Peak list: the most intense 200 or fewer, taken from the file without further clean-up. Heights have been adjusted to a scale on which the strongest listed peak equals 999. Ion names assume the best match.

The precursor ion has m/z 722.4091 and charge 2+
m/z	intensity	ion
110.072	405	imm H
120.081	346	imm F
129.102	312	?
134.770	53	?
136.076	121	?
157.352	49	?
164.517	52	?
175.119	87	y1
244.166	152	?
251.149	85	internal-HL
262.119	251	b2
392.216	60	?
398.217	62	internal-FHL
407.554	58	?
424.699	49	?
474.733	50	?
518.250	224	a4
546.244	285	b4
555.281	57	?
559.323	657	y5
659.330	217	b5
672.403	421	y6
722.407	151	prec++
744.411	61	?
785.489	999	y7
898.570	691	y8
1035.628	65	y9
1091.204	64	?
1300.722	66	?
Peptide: FNFHLLLPLSSR, 99%
Mods: none; Elemental formula: C69H106N18O16; Theoretical neutral mass: 1442.8034 Da; Intensity explained: 80%; Backbone bonds with an ion: 7 of 11; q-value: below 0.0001; From protein: Orotidine 5'-phosphate decarboxylase (pyrF, A0A060HKH4); Residues: 56-67; Measured neutral mass: 1442.804 Da

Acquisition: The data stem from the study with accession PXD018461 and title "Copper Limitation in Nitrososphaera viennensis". The material is from Nitrososphaera viennensis EN76. The sample: strain: EN76; material: cells; treatment: copper limitation (TETA chelator); time: 13 days; extract: TRIzol protein extract. Proteolysis: trypsin. MS instrument: Q Exactive Plus. Charge deconvolution was applied to those fragments whose charge was readable.